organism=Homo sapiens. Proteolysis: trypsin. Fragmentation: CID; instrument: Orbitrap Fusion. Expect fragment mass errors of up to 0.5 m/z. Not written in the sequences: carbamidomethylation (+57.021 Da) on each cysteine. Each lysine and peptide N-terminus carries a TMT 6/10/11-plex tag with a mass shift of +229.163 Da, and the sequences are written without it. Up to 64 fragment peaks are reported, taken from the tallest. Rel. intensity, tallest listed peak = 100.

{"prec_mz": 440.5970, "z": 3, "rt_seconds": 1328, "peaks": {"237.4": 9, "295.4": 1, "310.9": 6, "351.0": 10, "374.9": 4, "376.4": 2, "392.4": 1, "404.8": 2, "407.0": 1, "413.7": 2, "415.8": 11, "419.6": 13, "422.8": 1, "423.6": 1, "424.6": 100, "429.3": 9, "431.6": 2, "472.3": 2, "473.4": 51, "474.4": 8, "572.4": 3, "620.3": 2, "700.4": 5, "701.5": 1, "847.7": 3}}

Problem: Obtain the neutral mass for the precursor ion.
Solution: 1318.769 Da, i.e. (m/z − 1.00728) × 3.

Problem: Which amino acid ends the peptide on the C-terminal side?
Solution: Lysine, symbol K.

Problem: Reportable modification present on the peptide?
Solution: Yes. Mods: oxidation on M5.

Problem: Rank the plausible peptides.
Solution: ITQQM[Oxidation]PK [0.99]

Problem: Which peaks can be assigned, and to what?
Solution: y2(2+) = 237.4; y3(2+) = 310.9; b4(2+) = 351.0; y4(2+) = 374.9; y1 = 376.4; b5(2+) = 424.6; y2 = 473.4; y2 13C = 474.4; b3 = 572.4; y3 = 620.3; b4 = 700.4; b4 13C = 701.5; b5 = 847.7

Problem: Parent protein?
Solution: Vigilin (HDLBP, Q00341), residues 390 to 396.

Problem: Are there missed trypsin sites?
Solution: No, none.

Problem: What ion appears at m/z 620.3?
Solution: Assignment for m/z 620.3: y3, i.e. the last 3 residues (MPK), charge 1+.

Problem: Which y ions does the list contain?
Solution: y1, y2, y3 and y4.